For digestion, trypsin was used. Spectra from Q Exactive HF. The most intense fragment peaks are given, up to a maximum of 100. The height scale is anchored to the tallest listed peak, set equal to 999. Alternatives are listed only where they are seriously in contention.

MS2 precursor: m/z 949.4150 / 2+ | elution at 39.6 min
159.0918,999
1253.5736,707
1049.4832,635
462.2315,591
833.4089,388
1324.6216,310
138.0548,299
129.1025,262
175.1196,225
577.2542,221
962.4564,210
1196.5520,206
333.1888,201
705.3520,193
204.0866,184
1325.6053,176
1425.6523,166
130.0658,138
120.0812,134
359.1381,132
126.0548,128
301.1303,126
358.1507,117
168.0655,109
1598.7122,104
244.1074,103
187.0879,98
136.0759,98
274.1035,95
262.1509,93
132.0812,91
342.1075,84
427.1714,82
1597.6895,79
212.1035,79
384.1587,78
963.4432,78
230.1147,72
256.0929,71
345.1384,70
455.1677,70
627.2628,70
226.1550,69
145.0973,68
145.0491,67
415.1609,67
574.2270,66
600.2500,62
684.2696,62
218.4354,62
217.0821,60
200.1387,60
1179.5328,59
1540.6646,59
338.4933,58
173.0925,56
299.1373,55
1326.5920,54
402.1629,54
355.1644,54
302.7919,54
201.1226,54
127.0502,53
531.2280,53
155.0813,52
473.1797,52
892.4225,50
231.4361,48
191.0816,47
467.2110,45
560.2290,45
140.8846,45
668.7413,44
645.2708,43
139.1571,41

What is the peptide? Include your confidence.
GGWGDTAGFSEGAKDEASR
P(correct): 99%

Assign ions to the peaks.
W immonium (159.0918) | y12+ (1253.5736) | y10+ (1049.4832) | y4+ (462.2315) | y8+ (833.4089) | y13+ (1324.6216) | y1+ (175.1196) | y5+ (577.2542) | y9+ (962.4564) | y11+ (1196.5520) | y3+ (333.1888) | y6+ (705.3520) | y14+ (1425.6523) | F immonium (120.0812) | b3+ (301.1303) | b4+ (358.1507) | internal GW (244.1074) | internal GDT (274.1035) | y2+ (262.1509) | y16+ (1597.6895) | internal TAG-H2O (212.1035) | internal TAG (230.1147) | internal GDT-H2O (256.0929) | internal GDTA (345.1384) | b5-H2O+ (455.1677) | b7-H2O+ (627.2628) | internal TA-CO (145.0973) | b6+ (574.2270) | b8-H2O+ (684.2696) | internal DT (217.0821) | internal AK (200.1387) | y11-NH3+ (1179.5328) | y15+ (1540.6646) | internal TA (173.0925) | internal TA-H2O (155.0813) | b5+ (473.1797) | y5-NH3+ (560.2290) | b7+ (645.2708)

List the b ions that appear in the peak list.
b3, b4, b5, b6 and b7.

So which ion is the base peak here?
The m/z 159.0918 peak is W immonium, meaning the immonium ion of tryptophan.

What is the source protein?
chitinase (CNMCM8927_000900, A0AAN5YJ33, Aspergillus lentulus), residues 84 to 102; number of other genes with the same peptide: 4.